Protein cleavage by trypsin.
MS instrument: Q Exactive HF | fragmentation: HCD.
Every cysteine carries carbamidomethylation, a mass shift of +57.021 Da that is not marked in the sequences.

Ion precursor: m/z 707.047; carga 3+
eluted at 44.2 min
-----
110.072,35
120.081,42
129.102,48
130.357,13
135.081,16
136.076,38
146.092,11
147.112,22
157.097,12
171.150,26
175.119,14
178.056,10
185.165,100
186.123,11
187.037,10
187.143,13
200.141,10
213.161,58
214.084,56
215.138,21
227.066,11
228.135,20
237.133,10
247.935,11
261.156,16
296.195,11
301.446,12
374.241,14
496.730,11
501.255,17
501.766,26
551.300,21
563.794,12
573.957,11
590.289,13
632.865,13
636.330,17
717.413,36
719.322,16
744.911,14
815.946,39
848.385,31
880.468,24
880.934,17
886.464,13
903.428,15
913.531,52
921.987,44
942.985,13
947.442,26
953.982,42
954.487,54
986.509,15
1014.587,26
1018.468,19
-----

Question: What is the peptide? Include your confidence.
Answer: LVM[Oxidation]EAASHHLTPVTLELGGK
Confidence in the match: very strong, 99%

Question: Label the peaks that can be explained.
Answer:
| m/z | ion |
|---|---|
| 110.072 | imm(H) |
| 129.102 | y1-H2O |
| 147.112 | y1 |
| 185.165 | a2 |
| 186.123 | y2-H2O |
| 213.161 | b2 |
| 228.135 | LGG internal |
| 261.156 | y3 |
| 296.195 | b3-CH4SO |
| 374.241 | y4 |
| 496.730 | b9++ |
| 632.865 | y12++ |
| 636.330 | y18+++ |
| 717.413 | y7 |
| 744.911 | y14++ |
| 815.946 | y16++ |
| 880.468 | y17++ |
| 913.531 | y9 |
| 921.987 | y18-CH4SO++ |
| 953.982 | y18++ |
| 954.487 | y18++ iso1 |
| 1014.587 | y10 |